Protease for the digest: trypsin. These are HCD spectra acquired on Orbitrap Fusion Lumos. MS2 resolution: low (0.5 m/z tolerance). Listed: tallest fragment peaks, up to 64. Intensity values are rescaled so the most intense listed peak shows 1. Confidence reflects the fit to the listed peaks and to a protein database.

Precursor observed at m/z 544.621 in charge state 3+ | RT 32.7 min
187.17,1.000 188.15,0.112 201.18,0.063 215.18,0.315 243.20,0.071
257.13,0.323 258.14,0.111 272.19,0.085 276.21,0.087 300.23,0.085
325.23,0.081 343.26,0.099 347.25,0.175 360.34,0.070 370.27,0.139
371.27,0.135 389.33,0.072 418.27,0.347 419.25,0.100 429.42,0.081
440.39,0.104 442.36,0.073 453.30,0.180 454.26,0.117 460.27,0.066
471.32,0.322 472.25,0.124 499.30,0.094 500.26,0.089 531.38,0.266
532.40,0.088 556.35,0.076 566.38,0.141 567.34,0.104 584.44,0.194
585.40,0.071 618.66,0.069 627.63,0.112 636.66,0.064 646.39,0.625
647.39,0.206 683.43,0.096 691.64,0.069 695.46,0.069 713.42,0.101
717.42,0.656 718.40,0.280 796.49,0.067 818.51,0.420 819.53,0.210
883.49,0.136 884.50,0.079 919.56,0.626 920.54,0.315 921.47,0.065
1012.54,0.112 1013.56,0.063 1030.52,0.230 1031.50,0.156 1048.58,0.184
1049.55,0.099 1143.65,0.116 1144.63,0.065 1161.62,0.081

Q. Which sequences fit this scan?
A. TLGAQIETTADIAAEK
Chance of being right: 0.99

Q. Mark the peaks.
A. 187.17 = a2, 215.18 = b2, 272.19 = b3, 276.21 = y2, 325.23 = b4-H2O, 343.26 = b4, 347.25 = y3, 418.27 = y4, 419.25 = y4 13C, 453.30 = b5-H2O, 460.27 = y9++, 471.32 = b5, 472.25 = b5 13C, 531.38 = y5, 532.40 = y5 13C, 556.35 = a6, 566.38 = b6-H2O, 584.44 = b6, 585.40 = b6 13C, 646.39 = y6, 647.39 = y6 13C, 695.46 = b7-H2O, 713.42 = b7, 717.42 = y7, 718.40 = y7 13C, 796.49 = b8-H2O, 818.51 = y8, 819.53 = y8 13C, 919.56 = y9, 920.54 = y9 13C, 1030.52 = y10-H2O, 1031.50 = y10-H2O 13C, 1048.58 = y10, 1049.55 = y10 13C, 1143.65 = y11-H2O, 1161.62 = y11

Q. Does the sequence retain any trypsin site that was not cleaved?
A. No, none.